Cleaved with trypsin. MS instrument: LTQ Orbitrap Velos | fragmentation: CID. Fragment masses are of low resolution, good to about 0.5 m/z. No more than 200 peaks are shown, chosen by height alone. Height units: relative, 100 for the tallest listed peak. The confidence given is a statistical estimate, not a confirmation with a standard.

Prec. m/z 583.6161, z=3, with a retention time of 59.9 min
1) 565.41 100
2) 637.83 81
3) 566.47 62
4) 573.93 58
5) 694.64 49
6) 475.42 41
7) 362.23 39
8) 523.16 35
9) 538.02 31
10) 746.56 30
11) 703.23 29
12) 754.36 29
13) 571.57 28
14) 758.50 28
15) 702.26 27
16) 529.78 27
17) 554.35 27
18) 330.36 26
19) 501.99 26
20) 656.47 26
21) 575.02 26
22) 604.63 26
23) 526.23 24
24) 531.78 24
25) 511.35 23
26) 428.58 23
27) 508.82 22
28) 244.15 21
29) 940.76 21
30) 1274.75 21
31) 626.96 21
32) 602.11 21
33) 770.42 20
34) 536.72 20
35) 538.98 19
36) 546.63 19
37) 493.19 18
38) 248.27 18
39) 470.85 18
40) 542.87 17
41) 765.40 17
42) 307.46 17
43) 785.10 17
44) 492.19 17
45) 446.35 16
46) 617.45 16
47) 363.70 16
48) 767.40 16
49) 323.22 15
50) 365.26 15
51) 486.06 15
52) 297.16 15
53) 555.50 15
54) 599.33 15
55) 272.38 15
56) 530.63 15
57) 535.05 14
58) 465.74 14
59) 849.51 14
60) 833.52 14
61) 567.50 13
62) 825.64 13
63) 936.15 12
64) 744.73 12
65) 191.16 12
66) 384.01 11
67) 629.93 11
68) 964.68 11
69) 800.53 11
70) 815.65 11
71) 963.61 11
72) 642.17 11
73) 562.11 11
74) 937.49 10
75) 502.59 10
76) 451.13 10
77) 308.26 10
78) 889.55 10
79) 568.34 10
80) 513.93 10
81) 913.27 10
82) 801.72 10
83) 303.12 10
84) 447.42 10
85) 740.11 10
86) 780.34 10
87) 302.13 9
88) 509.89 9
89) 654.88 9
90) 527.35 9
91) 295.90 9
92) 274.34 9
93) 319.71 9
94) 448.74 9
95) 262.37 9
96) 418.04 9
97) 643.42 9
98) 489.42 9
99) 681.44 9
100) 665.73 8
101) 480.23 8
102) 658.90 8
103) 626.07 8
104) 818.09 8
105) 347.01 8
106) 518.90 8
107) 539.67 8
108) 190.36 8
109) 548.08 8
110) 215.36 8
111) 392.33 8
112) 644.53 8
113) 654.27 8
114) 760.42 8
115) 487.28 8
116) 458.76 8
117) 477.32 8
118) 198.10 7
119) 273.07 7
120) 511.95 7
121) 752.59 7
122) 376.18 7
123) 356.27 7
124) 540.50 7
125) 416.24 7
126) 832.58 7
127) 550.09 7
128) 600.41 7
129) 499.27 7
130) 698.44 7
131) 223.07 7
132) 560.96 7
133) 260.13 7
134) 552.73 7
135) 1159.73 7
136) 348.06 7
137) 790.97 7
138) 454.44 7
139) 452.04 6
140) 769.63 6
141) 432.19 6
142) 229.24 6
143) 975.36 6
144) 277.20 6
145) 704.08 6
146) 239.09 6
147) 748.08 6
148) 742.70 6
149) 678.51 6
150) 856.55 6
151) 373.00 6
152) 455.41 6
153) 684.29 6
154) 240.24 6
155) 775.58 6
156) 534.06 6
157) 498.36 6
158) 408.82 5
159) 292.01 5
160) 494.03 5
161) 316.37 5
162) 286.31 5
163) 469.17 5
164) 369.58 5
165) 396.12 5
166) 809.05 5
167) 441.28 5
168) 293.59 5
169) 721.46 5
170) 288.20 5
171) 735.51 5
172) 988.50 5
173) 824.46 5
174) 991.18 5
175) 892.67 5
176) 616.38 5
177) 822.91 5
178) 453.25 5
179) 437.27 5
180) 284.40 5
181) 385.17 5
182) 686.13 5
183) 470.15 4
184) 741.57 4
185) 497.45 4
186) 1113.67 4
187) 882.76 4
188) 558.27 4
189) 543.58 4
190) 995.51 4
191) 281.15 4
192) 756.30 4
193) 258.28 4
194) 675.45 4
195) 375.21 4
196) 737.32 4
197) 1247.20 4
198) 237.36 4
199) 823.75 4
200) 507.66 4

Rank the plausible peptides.
SQDDPIEAFEAAINTK
P(correct): 99%

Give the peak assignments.
248.27 y2, 362.23 y3, 446.35 b4, 475.42 y4, 502.59 b9²⁺, 546.63 y5, 617.45 y6, 637.83 b12²⁺, 656.47 b6, 694.64 b13²⁺, 746.56 y7, 767.40 b7-H2O or y14²⁺, 856.55 b8, 964.68 y9, 1274.75 b12

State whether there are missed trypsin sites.
No, none.

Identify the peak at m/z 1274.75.
The signal at m/z 1274.75 is annotated b12: the first 12 residues (SQDDPIEAFEAA), charge 1+.